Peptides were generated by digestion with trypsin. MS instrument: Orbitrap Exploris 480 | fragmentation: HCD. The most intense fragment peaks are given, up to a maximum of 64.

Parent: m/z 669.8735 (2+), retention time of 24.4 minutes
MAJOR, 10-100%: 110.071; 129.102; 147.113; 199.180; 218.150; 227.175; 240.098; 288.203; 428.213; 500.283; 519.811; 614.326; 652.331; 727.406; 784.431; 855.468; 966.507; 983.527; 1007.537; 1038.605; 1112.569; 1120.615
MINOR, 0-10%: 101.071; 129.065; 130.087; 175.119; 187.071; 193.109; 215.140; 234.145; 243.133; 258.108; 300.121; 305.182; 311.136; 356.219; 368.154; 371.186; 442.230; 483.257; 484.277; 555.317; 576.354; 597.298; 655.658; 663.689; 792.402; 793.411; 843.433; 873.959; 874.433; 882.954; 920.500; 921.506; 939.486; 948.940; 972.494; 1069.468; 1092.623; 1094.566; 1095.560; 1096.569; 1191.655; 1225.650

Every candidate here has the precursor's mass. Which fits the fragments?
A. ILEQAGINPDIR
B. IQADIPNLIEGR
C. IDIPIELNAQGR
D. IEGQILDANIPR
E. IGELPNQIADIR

A - ILEQAGINPDIR. Series b and y, matched ions: 14 for A, 3 for B, 2 for C, 4 for D and 3 for E.

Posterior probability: 99%
Fragment matches:
| m/z | ion |
|---|---|
| 784.431 | y(7) |
| 855.468 | y(8) |
| 1112.569 | y(10) |
| 288.203 | y(2) |
| 199.180 | a(2) |
| 614.326 | y(5) |
| 983.527 | y(9) |
| 227.175 | b(2) |
| 500.283 | y(4) |
| 727.406 | y(6) |
| 966.507 | y(9)-NH3 |
| 240.098 | int EQ-H2O |
| 483.257 | y(4)-NH3 |
| 258.108 | int EQ |
| 243.133 | int LE |
| 175.119 | y(1) |
| 356.219 | b(3) |
| 1096.569 | y(10)-H2O 2nd isotope |
| 1095.560 | y(10)-H2O isotope |
| 101.071 | immonium Q |
| 1094.566 | y(10)-H2O |
| 442.230 | int LEQA |
| 484.277 | b(4) |
| 215.140 | int LE-CO |
| 129.065 | int AG |
| 1225.650 | y(11) |
| 597.298 | y(5)-NH3 |
| 555.317 | b(5) |